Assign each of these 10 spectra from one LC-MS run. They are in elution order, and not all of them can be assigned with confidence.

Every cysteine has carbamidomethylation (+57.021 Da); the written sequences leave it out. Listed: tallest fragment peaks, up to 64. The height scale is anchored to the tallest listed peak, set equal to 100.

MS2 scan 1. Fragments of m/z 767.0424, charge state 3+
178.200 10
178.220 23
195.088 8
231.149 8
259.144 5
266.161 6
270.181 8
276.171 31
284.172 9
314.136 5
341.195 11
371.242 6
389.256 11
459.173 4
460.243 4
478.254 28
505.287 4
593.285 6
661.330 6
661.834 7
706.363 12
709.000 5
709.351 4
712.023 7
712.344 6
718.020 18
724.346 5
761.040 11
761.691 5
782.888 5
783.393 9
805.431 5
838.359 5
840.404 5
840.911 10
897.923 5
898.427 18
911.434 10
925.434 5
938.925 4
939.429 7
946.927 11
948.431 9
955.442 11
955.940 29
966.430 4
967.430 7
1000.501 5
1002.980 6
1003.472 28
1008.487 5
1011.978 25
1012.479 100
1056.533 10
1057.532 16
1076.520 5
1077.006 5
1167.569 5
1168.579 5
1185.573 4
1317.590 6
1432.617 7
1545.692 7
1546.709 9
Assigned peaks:
955.940  y16++
1076.520  y18++
718.020  y18+++
276.171  b2
389.256  b3
1012.479  b17++
946.927  y16-H2O++
259.144  b2-NH3
371.242  b3-H2O
460.243  b8-H2O++
1003.472  b17-H2O++
761.040  precursor-H2O+++
314.136  internal DTP
Top hit: FKITTSMQKDTPQEMEQTR
Confidence: 0.40
Probable second peptide in the scan: FKLDDDLEHQGGHVLDHGHK (3+, m/z 766.37): y2 284.172, y3 341.195, y4 478.254, y6 706.363, y7 805.431, y10 1056.533

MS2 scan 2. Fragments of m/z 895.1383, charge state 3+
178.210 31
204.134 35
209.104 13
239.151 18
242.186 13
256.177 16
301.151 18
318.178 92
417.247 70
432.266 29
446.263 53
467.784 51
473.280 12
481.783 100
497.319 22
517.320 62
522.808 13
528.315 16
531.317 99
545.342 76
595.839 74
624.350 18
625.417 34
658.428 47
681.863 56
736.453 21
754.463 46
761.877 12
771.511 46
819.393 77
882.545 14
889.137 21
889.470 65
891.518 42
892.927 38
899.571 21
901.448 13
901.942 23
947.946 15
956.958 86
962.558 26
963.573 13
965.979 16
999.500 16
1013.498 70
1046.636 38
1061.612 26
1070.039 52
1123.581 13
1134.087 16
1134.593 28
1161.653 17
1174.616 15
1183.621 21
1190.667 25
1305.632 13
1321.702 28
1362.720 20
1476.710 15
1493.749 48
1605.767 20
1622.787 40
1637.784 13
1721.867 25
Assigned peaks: -
Top hit: no confident match

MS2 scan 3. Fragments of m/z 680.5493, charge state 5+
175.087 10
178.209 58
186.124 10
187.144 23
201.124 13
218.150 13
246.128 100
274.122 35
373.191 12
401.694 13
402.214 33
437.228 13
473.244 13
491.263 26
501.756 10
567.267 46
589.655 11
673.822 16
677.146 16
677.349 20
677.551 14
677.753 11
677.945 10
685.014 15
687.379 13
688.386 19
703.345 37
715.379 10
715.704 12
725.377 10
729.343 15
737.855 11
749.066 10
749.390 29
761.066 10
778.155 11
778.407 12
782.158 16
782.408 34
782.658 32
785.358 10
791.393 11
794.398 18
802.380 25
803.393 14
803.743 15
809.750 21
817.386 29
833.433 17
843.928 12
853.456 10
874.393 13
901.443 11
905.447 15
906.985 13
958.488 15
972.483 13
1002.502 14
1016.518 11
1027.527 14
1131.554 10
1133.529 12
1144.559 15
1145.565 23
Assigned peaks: -
Top hit: unassigned

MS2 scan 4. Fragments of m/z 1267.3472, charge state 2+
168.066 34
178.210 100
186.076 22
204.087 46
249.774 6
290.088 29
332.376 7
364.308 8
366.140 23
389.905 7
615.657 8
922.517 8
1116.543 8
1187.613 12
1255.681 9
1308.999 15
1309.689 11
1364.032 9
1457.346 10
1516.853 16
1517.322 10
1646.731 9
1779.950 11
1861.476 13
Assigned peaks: -
Top hit: none found

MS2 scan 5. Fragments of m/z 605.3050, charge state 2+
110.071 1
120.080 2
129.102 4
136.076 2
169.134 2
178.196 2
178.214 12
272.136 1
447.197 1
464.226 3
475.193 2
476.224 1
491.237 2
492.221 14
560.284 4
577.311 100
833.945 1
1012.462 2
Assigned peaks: -
Top hit: not identified

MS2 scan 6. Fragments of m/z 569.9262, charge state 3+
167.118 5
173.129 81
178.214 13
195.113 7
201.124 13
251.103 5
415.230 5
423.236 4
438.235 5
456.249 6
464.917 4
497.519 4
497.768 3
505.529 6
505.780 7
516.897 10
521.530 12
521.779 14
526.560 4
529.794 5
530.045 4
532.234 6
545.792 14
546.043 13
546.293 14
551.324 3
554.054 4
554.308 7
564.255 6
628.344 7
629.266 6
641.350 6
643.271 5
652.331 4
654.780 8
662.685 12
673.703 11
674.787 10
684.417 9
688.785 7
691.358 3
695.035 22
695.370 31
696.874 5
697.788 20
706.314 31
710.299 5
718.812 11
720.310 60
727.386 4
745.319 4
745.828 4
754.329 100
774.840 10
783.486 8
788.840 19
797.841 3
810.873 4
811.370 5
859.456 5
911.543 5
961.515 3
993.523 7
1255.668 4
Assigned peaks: -
Top hit: none found

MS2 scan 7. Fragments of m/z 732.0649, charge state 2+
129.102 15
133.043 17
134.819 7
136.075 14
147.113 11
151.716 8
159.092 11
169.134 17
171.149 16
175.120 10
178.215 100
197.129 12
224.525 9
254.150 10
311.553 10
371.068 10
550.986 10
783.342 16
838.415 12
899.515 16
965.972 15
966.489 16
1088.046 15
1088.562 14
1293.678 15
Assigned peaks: -
Top hit: no reliable match

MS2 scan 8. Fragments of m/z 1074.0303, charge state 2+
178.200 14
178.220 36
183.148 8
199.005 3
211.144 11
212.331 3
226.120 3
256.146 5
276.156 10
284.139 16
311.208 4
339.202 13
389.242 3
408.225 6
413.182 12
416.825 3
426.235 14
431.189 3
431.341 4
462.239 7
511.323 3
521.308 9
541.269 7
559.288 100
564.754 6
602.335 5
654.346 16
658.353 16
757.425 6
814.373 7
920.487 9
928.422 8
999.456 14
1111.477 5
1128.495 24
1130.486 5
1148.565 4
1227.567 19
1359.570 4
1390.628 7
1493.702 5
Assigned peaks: -
Top hit: no confident match

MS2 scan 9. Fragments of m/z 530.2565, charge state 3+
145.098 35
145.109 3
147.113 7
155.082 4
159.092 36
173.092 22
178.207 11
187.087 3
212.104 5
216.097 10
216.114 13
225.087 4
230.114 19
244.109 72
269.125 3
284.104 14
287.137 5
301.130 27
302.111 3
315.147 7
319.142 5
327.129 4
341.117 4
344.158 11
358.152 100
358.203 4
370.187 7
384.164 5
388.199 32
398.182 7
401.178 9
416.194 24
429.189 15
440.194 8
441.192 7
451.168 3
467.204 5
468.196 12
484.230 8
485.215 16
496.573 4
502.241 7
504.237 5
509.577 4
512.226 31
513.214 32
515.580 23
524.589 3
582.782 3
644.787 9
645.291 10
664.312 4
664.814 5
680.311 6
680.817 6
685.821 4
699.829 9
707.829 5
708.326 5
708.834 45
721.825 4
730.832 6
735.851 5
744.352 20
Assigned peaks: -
Top hit: unassigned

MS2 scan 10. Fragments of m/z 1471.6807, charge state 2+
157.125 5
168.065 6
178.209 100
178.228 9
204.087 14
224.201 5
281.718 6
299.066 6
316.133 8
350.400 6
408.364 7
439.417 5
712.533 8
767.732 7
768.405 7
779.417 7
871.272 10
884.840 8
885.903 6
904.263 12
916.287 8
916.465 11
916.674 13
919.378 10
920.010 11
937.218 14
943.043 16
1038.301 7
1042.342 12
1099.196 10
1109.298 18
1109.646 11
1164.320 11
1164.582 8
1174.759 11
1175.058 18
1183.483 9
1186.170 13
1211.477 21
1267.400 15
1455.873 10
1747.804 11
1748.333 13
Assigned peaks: -
Top hit: no reliable match

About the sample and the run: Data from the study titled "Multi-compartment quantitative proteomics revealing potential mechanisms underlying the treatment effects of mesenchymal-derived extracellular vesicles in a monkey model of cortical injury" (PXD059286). Source organism: Macaca mulatta. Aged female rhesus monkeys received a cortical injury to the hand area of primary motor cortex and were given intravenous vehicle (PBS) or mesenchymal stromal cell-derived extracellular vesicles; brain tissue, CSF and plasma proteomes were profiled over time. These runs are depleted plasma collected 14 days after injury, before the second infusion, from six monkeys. Conditions of this sample: material: depleted plasma; health: cortical injury of primary motor cortex; time: 14 days after injury (before second infusion). Digested with trypsin. Fragmentation was carried out by HCD, with Orbitrap Fusion Lumos as the instrument.